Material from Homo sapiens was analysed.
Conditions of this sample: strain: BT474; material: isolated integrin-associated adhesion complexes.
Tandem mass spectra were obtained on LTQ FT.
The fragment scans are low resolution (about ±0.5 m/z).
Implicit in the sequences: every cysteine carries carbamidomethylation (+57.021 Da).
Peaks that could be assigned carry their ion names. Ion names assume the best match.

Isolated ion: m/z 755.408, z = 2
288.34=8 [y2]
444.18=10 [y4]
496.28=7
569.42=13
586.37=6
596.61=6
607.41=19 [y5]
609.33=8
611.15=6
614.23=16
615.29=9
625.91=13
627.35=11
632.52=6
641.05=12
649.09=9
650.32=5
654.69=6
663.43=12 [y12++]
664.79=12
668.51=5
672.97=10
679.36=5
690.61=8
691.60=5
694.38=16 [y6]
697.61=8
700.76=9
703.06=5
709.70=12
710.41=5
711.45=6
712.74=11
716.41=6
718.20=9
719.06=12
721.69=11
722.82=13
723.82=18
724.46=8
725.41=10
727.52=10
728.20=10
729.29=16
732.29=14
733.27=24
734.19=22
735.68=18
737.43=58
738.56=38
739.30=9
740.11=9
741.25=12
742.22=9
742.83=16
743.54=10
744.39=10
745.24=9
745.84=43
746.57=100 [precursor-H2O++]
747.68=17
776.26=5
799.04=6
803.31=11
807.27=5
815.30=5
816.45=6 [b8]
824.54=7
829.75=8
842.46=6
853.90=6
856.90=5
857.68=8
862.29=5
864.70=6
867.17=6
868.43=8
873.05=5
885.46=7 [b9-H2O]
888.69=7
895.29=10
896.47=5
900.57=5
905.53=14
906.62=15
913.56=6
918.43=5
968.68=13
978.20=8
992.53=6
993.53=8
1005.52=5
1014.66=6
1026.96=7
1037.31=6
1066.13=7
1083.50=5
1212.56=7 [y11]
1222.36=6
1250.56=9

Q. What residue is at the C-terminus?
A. Arginine (R)

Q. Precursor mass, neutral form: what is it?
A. In daltons, 1508.801, from (m/z − 1.00728) × 2.

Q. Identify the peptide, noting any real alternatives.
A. AILSM[+15.9949]NGLSYGVIR (very high)

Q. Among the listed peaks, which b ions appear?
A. b8.

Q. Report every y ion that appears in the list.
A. y2, y4, y5, y6, y11 and y12.